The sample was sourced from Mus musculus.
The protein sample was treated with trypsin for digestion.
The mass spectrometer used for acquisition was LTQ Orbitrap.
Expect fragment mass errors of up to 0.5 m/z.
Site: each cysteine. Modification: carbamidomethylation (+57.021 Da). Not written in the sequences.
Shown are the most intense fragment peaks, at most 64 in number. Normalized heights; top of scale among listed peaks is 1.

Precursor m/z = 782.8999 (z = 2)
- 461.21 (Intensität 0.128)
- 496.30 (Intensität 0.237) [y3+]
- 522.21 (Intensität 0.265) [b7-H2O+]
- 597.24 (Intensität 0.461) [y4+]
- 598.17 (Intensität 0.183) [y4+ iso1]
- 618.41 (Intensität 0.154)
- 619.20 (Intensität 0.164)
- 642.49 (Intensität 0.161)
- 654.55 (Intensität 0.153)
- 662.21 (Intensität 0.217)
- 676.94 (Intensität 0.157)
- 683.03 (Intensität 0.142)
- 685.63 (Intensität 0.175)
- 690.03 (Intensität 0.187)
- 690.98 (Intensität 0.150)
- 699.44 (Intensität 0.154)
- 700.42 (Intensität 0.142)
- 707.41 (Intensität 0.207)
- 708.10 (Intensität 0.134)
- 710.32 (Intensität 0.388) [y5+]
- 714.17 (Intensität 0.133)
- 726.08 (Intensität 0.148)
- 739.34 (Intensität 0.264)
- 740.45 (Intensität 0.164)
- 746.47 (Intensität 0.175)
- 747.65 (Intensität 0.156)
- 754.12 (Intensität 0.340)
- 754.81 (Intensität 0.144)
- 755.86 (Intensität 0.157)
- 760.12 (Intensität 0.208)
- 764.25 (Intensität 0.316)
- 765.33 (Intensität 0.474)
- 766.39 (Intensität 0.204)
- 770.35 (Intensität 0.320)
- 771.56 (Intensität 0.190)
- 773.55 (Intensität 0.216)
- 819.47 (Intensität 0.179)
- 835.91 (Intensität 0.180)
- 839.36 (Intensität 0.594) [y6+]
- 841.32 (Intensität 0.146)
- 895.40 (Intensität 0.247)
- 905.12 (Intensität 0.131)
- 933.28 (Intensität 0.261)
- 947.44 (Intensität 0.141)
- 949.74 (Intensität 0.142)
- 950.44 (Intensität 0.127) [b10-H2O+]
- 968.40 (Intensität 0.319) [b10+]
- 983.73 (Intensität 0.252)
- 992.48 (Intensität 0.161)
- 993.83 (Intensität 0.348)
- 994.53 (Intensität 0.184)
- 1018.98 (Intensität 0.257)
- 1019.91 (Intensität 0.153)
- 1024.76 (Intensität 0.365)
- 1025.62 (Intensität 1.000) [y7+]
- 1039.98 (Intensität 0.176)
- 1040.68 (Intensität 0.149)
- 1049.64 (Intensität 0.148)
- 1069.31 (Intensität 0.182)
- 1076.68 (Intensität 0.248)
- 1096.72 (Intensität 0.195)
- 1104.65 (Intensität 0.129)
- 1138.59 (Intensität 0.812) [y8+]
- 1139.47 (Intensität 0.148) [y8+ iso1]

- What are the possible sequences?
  {"GGGPSALWEITWER(+6.02)": "99%"}